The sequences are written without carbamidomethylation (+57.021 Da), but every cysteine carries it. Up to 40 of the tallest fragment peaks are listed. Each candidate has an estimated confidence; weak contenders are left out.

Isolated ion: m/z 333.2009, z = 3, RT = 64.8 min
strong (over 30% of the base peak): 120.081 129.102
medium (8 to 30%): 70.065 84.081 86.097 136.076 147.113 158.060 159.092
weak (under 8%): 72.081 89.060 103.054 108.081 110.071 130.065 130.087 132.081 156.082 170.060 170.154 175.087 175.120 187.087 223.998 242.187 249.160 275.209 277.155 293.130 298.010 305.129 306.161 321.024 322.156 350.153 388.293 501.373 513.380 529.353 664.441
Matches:
1. FWYLLKK, 99%
Modified residues: none | Chemical formula: C53H76N10O9 | Calculated mass: 996.5797 Da | Precursor error: +1.2 ppm | Explained intensity: 75% | Backbone bonds with an ion: 5 of 6 | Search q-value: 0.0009 | Organism: Toxoplasma gondii | Order not fixed by the main ion series: F1-W2
Assignments: 120.081 [immonium F]; 129.102 [y1-H2O]; 86.097 [immonium L/I]; 159.092 [immonium W]; 84.081 [immonium K-NH3]; 136.076 [immonium Y]; 147.113 [y1]; 275.209 [y2]; 249.160 [internal YL-CO]; 242.187 [internal LK]; 130.087 [y1-NH3]; 501.373 [y4]; 388.293 [y3]; 306.161 [a2]; 322.156 [internal WY-CO]; 277.155 [internal YL]; 664.441 [y5]; 350.153 [internal WY]

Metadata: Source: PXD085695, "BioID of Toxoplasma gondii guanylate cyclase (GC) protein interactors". Source organism: Toxoplasma gondii RH. Sample details: strain: RH; material: tachyzoites (purified from human foreskin fibroblasts); treatment: biotin 160 µM; time: 18 h; medium: D10 medium on human foreskin fibroblasts; extract: streptavidin pull-down of biotinylated proteins, on-bead trypsin digest. enzyme=trypsin. Recorded on Q Exactive.